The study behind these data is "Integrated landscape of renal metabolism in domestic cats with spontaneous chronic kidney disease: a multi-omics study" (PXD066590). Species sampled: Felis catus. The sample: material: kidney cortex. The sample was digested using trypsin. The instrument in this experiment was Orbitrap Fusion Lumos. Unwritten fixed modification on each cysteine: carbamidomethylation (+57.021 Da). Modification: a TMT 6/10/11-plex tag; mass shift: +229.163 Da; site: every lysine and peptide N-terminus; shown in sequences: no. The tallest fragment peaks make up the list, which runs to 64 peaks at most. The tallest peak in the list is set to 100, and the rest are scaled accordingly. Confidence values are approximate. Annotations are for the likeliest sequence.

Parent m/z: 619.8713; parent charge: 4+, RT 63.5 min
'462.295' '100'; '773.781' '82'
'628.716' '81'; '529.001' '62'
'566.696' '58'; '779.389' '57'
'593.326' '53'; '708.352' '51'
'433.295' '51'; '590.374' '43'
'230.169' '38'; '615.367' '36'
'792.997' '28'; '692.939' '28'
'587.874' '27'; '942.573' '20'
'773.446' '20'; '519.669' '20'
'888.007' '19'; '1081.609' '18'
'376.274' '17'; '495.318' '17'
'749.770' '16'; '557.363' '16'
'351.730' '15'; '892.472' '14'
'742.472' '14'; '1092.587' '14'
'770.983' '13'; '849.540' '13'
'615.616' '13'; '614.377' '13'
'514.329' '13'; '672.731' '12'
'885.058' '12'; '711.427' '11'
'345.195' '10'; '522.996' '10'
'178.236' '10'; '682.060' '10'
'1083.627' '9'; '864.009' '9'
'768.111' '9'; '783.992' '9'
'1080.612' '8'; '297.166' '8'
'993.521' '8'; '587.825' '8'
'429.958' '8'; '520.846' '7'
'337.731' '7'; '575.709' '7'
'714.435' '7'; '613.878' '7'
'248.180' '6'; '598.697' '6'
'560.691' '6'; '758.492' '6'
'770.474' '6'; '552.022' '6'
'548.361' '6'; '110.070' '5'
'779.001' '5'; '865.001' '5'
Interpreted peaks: tag ion 230.169, y3^2 297.166, b1 345.195, b2^2 351.730, y1 376.274, y2 433.295, b6^3 462.295, b7^3 495.318, b8^3 529.001, b9^3 566.696, b10^3 590.374, y3 593.326, parent-H2O^4 615.367, parent-NH3^4 615.616, b11^3 628.716, b12^3 682.060, b6^2 692.939, y4 708.352, y13^3 711.427, b7^2 742.472, y5 779.389, b8-H2O^2 783.992, b8^2 792.997, b9^2 849.540, b10^2 885.058, y12^2 888.007, y6 892.472, b11^2 942.573, y7 993.521, y8 1092.587
Peptide: DKPLKDVTIADCGK
Confidence: 99%
Monoisotopic mass: 2475.4542 Da
Error: +0.8 ppm
Intensity explained: 69%
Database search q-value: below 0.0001
Organism: Felis catus